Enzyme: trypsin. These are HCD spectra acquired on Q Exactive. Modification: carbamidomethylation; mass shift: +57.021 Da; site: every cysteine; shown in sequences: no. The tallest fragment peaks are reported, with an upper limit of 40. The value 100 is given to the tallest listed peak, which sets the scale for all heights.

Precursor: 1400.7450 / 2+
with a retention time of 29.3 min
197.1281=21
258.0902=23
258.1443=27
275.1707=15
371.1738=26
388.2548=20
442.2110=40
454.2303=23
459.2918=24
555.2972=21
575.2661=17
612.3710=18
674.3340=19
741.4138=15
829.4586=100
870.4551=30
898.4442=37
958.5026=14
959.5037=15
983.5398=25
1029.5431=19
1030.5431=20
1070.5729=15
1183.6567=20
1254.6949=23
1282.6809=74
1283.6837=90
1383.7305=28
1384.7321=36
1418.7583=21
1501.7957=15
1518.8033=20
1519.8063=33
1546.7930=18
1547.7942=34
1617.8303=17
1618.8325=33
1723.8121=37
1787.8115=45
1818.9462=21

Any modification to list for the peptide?
No.

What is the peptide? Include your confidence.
{"VPVSTKEELSLAYTPGVAEPCLAIQK": "99%"}

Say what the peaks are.
197.1281 (b_2), 258.0902 (PC internal), 258.1443 (y_2-NH3), 275.1707 (y_2), 371.1738 (PCL internal), 388.2548 (y_3), 442.2110 (PCLA internal), 454.2303 (PGVAE internal), 459.2918 (y_4), 555.2972 (PCLAI internal), 612.3710 (b_6), 741.4138 (b_7), 829.4586 (y_7), 870.4551 (b_8), 958.5026 (y_8), 959.5037 (y_8 M+1), 983.5398 (b_9), 1029.5431 (y_9), 1030.5431 (y_19^2), 1070.5729 (b_10), 1183.6567 (b_11), 1254.6949 (b_12), 1282.6809 (y_12), 1283.6837 (y_12 M+1), 1383.7305 (y_13), 1384.7321 (y_13 M+1), 1518.8033 (b_14), 1519.8063 (b_14 M+1), 1546.7930 (y_14), 1617.8303 (y_15), 1618.8325 (y_15 M+1)
Probably co-isolated: TTDVTGVVELPQGTEM[+15.9949]VMPGDHITMK, 2+, precursor 1401.67. Ions: 575.2661 (b_6), 674.3340 (b_7), 898.4442 (y_8), 1787.8115 (y_16)